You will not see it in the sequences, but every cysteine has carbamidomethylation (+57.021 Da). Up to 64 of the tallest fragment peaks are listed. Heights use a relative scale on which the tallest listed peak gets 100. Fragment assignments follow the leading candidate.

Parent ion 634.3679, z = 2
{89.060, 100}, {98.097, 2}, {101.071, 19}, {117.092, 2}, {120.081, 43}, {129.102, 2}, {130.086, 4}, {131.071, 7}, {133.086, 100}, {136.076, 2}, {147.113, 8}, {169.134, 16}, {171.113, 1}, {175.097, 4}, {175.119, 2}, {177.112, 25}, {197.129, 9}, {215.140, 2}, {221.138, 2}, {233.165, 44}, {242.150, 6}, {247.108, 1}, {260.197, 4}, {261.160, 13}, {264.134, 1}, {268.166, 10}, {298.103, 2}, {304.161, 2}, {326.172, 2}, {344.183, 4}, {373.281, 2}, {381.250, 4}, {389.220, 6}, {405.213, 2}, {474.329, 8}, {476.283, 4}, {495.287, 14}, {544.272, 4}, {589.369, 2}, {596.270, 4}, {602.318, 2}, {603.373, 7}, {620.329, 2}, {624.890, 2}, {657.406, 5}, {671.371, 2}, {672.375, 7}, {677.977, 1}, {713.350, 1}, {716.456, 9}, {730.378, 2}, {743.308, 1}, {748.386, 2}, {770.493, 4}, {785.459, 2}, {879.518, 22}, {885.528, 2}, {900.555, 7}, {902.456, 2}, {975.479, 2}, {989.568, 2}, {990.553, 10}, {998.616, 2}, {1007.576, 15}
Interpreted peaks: y1 147.113, y2 260.197, y3 373.281, y4 474.329, y5 603.373, y6 716.456, y7 879.518, y8 1007.576, b2 261.160, b3 389.220, y1-H2O 129.102, y1-NH3 130.086, y8-H2O 989.568, y8-NH3 990.553, y8-H2O^2+ 495.287, a2 233.165, internal-LET-H2O 326.172, internal-LET 344.183, internal-LQY 405.213, Q immonium 101.071, F immonium 120.081, Y immonium 136.076
Proposed peptides:
* FLQYLETLIK [0.99]
Theoretical neutral mass: 1266.7224 Da
Explained intensity: 40%
Bonds covered: 8 of 9
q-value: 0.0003
Protein: Sll0815 protein (sll0815, P74042)
Protein positions: 234-243
Order not fixed by the main ion series: F1-L2

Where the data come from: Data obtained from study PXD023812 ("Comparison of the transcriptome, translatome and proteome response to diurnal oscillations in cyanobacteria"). Species: Synechocystis sp. PCC 6803 substr. GT-I. The sample: strain: PCC 6803 substrain GT-I; material: cells; medium: BG-11; setting: turbidostat photobioreactor, artificial day-night light regime, 7% CO2. Digestion enzyme: trypsin. The instrument in this experiment was Q Exactive HF; ions were fragmented by HCD.